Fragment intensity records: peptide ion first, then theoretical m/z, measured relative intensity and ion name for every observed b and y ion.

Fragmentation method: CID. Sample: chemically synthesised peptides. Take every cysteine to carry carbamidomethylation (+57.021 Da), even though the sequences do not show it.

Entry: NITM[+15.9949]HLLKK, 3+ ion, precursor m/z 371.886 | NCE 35
138.108 1 y2++
147.113 1 y1
228.134 14 b2
251.192 1 y4++
275.208 1 y2
307.142 1 b5++
319.721 1 y5++
329.182 1 b3
363.684 14 b6++
388.292 1 y3
393.239 3 y6++
420.226 1 b7++
443.763 100 y7++
476.217 1 b4
484.273 2 b8++
500.305 9 y8++
501.376 14 y4
613.276 1 b5
638.435 1 y5
726.360 1 b6
839.444 1 b7

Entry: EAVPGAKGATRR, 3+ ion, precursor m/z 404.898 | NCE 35
166.114 1 y2++
175.119 2 y1
201.087 4 b2
216.638 1 y3++
280.667 1 y5++
300.155 4 b3
327.184 1 b7++
344.714 1 y6++
355.695 1 b8++
380.233 1 y7++
391.214 1 b9++
397.208 1 b4
408.744 5 y8++
432.268 1 y3
441.738 1 b10++
454.230 1 b5
457.270 100 y9++
503.305 1 y4
506.804 11 y10++
519.788 1 b11++
525.267 1 b6
542.323 1 y11++
560.326 1 y5
653.362 1 b7
781.420 1 b9

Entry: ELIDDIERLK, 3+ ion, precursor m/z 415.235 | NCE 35
147.113 1 y1
208.653 1 y3++
243.134 1 b2
260.197 1 y2
273.174 1 y4++
329.716 3 y5++
356.218 1 b3
387.229 7 y6++
444.743 100 y7++
471.245 1 b4
492.753 1 b8++
501.285 53 y8++
545.341 1 y4
549.295 1 b9++
557.827 1 y9++
586.272 1 b5
658.425 1 y5
699.356 1 b6
773.452 1 y6
828.399 1 b7

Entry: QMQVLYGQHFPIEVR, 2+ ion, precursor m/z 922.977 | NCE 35
260.106 1 b2
274.187 8 y2
388.165 4 b3
403.230 5 y3
449.251 1 y7++
487.233 5 b4
516.314 1 y4
541.791 1 y9++
543.263 1 b9++
600.317 4 b5
613.367 100 y5
623.322 6 y10++
665.324 1 b11++
679.864 8 y11++
721.866 1 b12++
729.399 6 y12++
760.435 52 y6
763.381 6 b6
786.387 3 b13++
793.428 12 y13++
820.402 3 b7
858.948 4 y14++
897.494 36 y7
948.461 3 b8
1025.553 12 y8
1082.574 65 y9
1085.520 16 b9
1232.588 41 b10
1245.637 48 y10
1329.641 1 b11
1358.722 27 y11
1442.725 4 b12
1457.790 7 y12
1571.767 10 b13
1585.849 3 y13
1670.836 6 b14
1716.889 1 y14

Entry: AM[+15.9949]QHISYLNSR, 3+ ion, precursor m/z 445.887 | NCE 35
175.119 2 y1
188.601 1 y3++
219.080 8 b2
242.602 2 b4++
245.143 12 y4++
262.151 10 y2
326.674 9 y5++
342.660 22 b6++
347.138 2 b3
370.190 5 y6++
376.194 100 y3
424.192 1 b7++
480.734 14 b8++
484.197 38 b4
489.278 65 y4
495.262 7 y8++
537.755 3 b9++
559.291 26 y9++
581.271 1 b10++
597.281 8 b5
632.809 36 y10++
652.341 43 y5
684.313 12 b6
739.373 41 y6
847.377 18 b7
852.457 4 y7
960.461 2 b8
989.516 1 y8
1074.504 1 b9

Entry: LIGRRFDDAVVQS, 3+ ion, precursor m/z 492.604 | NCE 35
227.175 1 b2
234.108 3 y2
284.197 1 b3
333.177 1 y3
372.237 1 b6++
429.751 1 b7++
432.245 1 y4
440.298 3 b4
487.264 1 b8++
503.282 1 y5
522.783 1 b9++
572.317 20 b10++
596.807 1 y10++
621.851 51 b11++
625.318 1 y11++
681.860 1 y12++
685.881 100 b12++
733.336 1 y7
858.494 1 b7
880.405 1 y8
973.521 1 b8